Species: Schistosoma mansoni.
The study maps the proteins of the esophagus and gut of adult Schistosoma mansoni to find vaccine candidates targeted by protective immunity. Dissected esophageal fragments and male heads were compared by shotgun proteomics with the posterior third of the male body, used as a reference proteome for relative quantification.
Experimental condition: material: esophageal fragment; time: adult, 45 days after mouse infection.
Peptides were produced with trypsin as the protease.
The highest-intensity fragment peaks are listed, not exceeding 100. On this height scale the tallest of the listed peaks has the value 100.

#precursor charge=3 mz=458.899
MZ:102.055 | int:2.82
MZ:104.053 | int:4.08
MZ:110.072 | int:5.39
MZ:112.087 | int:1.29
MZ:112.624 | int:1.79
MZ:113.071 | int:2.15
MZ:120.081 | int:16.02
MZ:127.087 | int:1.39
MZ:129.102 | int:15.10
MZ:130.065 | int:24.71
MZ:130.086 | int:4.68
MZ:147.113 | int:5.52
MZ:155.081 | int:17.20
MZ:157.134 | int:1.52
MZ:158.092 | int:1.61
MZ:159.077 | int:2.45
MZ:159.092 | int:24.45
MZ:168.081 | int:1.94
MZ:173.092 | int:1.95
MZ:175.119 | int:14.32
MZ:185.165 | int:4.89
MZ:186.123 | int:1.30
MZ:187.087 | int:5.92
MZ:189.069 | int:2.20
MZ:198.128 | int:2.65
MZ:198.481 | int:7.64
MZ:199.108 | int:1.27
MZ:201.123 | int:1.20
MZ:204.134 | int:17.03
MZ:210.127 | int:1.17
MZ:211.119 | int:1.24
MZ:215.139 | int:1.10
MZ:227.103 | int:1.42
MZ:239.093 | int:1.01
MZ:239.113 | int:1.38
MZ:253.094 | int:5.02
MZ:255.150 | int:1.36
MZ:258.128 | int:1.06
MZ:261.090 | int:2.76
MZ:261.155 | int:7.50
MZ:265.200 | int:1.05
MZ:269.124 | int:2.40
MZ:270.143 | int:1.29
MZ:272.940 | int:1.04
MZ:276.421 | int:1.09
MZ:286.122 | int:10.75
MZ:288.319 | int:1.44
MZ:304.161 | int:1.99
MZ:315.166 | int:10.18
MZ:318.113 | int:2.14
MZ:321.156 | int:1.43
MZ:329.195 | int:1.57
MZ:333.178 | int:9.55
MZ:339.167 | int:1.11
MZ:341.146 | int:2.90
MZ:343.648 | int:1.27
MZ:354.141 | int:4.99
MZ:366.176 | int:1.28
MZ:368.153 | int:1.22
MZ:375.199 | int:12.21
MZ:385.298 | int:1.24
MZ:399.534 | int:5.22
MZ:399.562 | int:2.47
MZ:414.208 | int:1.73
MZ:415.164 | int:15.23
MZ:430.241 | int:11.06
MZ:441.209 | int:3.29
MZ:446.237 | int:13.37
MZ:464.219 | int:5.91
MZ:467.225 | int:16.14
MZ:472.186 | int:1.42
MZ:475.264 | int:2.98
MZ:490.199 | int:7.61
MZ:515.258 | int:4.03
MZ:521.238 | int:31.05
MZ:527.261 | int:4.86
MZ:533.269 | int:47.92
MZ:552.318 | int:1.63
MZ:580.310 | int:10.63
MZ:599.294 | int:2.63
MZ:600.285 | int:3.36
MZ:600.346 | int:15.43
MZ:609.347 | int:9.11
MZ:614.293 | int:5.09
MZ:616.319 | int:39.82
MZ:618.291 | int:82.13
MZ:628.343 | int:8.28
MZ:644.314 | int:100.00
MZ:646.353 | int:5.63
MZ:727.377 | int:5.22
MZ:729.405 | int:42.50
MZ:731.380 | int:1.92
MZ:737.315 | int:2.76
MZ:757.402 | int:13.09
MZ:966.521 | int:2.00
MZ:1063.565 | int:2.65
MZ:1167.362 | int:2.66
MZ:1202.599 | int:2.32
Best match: RATEWLPGMEGK
Match probability: 0.99
Alternatives: none in contention
Calculated mass: 1373.6762 Da
Backbone bonds with an ion: 8 of 11
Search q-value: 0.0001
Observed mass: 1373.675 Da
Residues the ladder does not order: R1-T3, E4-W5
What each peak is:
644.314,b5
618.291,y6
729.405,a6
616.319,a5
521.238,y5
159.092,W immonium
204.134,y2
415.164,int(PGME)
129.102,y1-H2O
757.402,b6
286.122,int(PGM)
315.166,y3-H2O
333.178,y3
464.219,y4
147.113,y1
130.086,y1-NH3
104.053,M immonium
600.285,y6-H2O
441.209,b4-NH3
102.055,E immonium
318.113,int(GME)
731.380,y7
329.195,b3
472.186,int(PGMEG)
186.123,y2-H2O
112.087,R-NH3 immonium
211.119,b2-NH3
Further peaks fit a co-eluting peptide: LTHDIFISAAER/3 at m/z 458.25, with y1 175.119, b2 215.139, y2 304.161, y3 375.199, y4 446.237, b4 467.225, y5 533.269, b5 580.310, y6 646.353, b6 727.377